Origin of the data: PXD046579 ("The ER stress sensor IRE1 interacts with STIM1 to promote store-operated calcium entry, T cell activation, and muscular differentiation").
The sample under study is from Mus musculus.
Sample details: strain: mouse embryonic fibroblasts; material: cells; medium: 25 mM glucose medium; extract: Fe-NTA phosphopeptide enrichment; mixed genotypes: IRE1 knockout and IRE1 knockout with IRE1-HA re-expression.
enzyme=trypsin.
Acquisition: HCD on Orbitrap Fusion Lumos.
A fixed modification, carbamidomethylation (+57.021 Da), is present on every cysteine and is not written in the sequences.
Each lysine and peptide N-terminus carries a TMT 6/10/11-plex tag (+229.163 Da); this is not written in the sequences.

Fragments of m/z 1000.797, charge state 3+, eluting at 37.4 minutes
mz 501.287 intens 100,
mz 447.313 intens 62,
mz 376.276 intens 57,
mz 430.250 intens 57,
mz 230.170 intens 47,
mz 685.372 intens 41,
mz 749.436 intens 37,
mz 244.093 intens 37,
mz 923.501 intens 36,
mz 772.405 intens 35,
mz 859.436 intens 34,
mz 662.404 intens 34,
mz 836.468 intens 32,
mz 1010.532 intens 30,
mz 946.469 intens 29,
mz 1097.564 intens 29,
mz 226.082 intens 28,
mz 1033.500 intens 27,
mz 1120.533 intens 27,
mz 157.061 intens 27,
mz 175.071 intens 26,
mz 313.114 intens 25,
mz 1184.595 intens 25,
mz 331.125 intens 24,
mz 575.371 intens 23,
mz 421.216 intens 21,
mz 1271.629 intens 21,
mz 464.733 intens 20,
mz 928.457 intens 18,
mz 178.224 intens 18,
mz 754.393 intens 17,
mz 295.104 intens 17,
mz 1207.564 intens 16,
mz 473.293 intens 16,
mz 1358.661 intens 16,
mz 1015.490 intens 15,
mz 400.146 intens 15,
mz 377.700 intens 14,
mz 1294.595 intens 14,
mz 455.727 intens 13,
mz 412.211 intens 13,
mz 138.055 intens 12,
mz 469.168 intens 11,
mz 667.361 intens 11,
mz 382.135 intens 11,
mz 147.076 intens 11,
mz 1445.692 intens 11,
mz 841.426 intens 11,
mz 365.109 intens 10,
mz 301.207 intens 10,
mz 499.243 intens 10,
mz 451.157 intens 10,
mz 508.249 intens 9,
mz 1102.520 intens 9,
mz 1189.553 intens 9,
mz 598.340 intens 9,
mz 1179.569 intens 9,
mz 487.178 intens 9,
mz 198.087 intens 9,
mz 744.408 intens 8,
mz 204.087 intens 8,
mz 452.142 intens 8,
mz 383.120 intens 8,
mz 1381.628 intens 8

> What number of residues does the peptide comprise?
The peptide is 28 residues long.

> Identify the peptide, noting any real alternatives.
AEAPSSSSSSSSSSSSSSSSSSSSSQAK
Reliability: firm, 99%

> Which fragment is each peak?
b3+	501.287
y2+	447.313
y1+	376.276
b2+	430.250
intact tag	230.170
b5+	685.372
y5+	749.436
y7+	923.501
b6+	772.405
b7+	859.436
y4+	662.404
y6+	836.468
y8+	1010.532
b8+	946.469
y9+	1097.564
b9+	1033.500
b10+	1120.533
internal SS-H2O	157.061
internal SS	175.071
y10+	1184.595
y3+	575.371
y11+	1271.629
b8-H2O+	928.457
b6-H2O+	754.393
b11+	1207.564
a3+	473.293
y12+	1358.661
b9-H2O+	1015.490
b12+	1294.595
b5-H2O+	667.361
internal SS-CO	147.076
y13+	1445.692
b7-H2O+	841.426
b1+	301.207
b10-H2O+	1102.520
b11-H2O+	1189.553
b4+	598.340
a11+	1179.569
a6+	744.408
b13+	1381.628